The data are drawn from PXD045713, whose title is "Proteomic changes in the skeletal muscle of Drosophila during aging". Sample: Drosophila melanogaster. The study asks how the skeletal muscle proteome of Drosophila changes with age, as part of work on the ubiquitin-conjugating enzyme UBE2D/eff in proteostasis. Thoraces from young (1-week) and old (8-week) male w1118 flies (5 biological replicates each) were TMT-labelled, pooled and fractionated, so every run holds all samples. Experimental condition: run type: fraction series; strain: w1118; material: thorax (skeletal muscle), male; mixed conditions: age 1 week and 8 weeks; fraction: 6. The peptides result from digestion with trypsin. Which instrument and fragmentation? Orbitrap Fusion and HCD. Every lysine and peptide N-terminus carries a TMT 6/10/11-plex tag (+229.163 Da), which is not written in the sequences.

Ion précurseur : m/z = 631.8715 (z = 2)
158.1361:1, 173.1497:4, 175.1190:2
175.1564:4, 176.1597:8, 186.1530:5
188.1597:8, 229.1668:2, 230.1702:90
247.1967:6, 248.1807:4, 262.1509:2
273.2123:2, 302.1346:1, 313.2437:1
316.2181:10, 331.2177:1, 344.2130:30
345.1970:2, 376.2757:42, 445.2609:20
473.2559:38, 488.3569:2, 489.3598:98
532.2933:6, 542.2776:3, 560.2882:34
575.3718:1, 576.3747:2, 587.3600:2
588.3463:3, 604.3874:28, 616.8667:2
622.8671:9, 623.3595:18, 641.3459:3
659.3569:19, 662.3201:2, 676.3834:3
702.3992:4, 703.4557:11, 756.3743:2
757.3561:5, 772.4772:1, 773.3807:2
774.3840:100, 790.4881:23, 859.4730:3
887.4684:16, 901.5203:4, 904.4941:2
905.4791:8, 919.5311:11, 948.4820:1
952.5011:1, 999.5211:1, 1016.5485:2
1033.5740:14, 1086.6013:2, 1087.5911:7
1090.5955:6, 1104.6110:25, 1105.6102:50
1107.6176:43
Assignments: y1+ 376.28, y2+ 489.36, y3+ 604.39, y4+ 703.46, y5+ 790.49, y6+ 919.53, b1+ 344.21, b2+ 473.26, b3+ 560.29, b4+ 659.36, b5+ 774.38, b6+ 887.47, y3-NH3+ 587.36, y5-H2O+ 772.48, y6-H2O+ 901.52, b3-H2O+ 542.28, b4-H2O+ 641.35, b5-H2O+ 756.37, b5-NH3+ 757.36, a1+ 316.22, a2+ 445.26, a3+ 532.29, a6+ 859.47, p-H2O++ 622.87, p-NH3++ 623.36, int(SVD) 302.13, intact tag 230.17
Best candidate: NESVDLK
Confidence: 99%
Molecular formula: C49[13C]8H97N11[15N]2O18 | Calculated mass: 1261.7284 Da | Explained intensity: 73% | Bond coverage: 6 of 6 | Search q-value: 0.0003 | Protein match: GH04176p (Sip1, Q7K5M6) | Taxon: Drosophila melanogaster | Precursor neutral mass: 1261.728 Da | Order not shown by the fragments: none